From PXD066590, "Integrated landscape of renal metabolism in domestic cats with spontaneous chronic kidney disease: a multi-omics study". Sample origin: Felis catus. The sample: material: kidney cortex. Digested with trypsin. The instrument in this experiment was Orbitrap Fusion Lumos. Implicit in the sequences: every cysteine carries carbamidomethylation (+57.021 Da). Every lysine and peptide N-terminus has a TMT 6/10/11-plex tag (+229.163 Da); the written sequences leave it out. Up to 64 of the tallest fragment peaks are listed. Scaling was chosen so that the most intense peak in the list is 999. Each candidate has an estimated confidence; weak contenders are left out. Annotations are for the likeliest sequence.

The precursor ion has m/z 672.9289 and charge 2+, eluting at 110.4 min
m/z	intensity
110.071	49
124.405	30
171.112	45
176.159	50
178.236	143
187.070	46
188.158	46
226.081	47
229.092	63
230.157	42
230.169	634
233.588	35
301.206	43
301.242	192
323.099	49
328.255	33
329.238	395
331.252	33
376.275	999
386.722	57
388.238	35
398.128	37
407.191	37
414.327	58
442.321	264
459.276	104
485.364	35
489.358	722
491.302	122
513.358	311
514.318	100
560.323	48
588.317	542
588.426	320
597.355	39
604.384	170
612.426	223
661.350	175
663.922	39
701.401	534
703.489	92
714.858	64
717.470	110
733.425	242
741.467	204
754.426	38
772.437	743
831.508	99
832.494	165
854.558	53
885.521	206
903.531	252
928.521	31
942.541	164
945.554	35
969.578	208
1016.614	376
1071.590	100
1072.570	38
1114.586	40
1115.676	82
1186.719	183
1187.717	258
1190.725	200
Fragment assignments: 187.07 [internal AD], 230.17 [cleaved tag], 301.24 [a1], 329.24 [b1], 376.28 [y1], 414.33 [a2], 442.32 [b2], 485.36 [a3], 489.36 [y2], 513.36 [b3], 588.43 [y3], 663.92 [prec-H2O^2], 717.47 [y4], 832.49 [y5], 885.52 [y6-H2O], 903.53 [y6], 969.58 [b7], 1016.61 [y7]
ID: VLADEVLK
How sure: uncertain, 50%
Other candidates: VALDEVLK (outside chance, 25%); another sequence or form (outside chance, 25%)
The peaks leave doubt about the order of one residue pair.